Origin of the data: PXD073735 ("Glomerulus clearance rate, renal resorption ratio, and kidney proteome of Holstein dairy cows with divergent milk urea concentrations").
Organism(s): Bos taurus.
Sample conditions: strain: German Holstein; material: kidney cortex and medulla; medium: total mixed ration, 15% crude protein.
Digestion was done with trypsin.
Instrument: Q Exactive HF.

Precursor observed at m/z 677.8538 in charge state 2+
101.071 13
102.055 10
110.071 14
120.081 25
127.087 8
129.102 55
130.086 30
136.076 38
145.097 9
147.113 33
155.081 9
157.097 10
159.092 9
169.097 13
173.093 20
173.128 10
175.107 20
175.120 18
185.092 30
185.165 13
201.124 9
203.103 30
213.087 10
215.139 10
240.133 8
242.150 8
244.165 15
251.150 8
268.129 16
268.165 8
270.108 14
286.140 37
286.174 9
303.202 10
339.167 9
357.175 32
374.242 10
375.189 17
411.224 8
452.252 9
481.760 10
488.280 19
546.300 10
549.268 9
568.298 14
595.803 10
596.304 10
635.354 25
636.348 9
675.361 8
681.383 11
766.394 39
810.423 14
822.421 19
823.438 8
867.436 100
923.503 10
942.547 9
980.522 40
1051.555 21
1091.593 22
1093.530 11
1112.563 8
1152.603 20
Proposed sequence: TTTALTMFNAGVK
Confidence in the match: 0.99
Molecular formula: C59H99N15O19S; Calculated mass: 1353.6962 Da; Mass error: -2.4 ppm; Intensity explained: 61%; Bond coverage: 10 of 12; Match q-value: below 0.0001; Protein match: N-fatty-acyl-amino acid synthase/hydrolase PM20D1 (PM20D1, Q2T9M7); Protein positions: 337-349; Protein's organism: Bos taurus; Measured neutral mass: 1353.693 Da; Order not fixed by the main ion series: G11-V12
Marked peaks:
  147.113 y1 +K
  303.202 y3 +GV
  374.242 y4 +A
  635.354 y6 +FN
  766.394 y7 +M
  980.522 y9 +LT
  1051.555 y10 +A
  1152.603 y11 +T
  203.103 b2 +TT
  375.189 b4 +TA
  488.280 b5 +L
  867.436 b8 +TMF
  129.102 y1-H2O
  130.086 y1-NH3
  286.174 y3-NH3
  481.760 y9-H2O²⁺
  568.298 y11-NH3²⁺
  185.092 b2-H2O
  286.140 b3-H2O
  357.175 b4-H2O
  175.107 a2
  145.097 internal TA-CO
  155.081 internal TA-H2O
  157.097 internal GV
  173.093 internal TA
  215.139 internal LT
  120.081 Imm-F
Probably co-isolated: KISSVQSIVPALEIANAHR, 3+, precursor 678.39. Ions: y1 175.120, y6 681.383, y7 810.423, y8 923.503, y10 1091.593